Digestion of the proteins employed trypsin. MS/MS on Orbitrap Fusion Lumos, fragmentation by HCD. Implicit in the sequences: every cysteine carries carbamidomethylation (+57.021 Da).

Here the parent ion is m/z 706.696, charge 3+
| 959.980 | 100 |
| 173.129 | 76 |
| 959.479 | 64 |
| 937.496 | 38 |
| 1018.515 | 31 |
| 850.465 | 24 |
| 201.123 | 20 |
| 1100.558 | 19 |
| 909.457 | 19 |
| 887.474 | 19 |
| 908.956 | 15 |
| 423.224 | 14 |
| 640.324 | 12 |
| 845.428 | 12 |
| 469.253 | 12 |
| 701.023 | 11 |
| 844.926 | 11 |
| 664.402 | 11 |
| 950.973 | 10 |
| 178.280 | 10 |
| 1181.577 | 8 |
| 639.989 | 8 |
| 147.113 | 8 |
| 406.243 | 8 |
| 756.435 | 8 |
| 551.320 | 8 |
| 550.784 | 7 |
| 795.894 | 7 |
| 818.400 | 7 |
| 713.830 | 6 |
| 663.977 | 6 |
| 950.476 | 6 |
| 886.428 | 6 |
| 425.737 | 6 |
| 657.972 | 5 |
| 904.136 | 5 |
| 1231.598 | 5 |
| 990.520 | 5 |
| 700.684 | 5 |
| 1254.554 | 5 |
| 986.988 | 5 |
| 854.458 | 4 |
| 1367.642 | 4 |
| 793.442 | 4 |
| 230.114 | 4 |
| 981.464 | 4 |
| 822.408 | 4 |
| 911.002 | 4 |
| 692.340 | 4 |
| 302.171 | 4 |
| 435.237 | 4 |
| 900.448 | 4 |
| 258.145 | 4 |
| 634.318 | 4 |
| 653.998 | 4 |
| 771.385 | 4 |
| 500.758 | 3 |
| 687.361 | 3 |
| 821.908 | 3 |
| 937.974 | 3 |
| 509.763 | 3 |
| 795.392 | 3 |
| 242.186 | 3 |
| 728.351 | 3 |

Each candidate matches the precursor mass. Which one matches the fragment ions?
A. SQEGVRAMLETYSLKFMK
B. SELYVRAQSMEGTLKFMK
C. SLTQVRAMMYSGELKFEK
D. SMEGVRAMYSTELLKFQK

SLTQVRAMMYSGELKFEK, candidate C. Matched ions (b and y): 2 for A, 1 for B, 23 for C and 1 for D.

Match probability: 99%
Fragment annotation: 147.11 y1, 173.13 a2, 201.12 b2, 230.11 TQ internal, 242.19 LK internal, 258.15 y2-18, 302.17 b3, 423.22 y3, 425.74 y7^2+, 435.24 b8-18^2+, 469.25 y8^2+, 500.76 b9-18^2+, 509.76 b9^2+, 550.78 y9^2+, 551.32 y4, 639.99 y16^3+, 640.32 y16^3+ M+1, 664.40 y5, 700.68 precursor-18^3+, 701.02 precursor-17^3+, 756.44 b7, 793.44 y6, 795.39 y13^2+, 844.93 y14^2+, 845.43 y14^2+ M+1, 850.47 y7, 887.47 b8, 900.45 y15-17^2+, 908.96 y15^2+, 909.46 y15^2+ M+1, 937.50 y8, 950.48 y16-18^2+, 950.97 y16-17^2+, 959.48 y16^2+, 959.98 y16^2+ M+1, 990.52 a9, 1018.52 b9, 1100.56 y9, 1181.58 b10, 1231.60 y10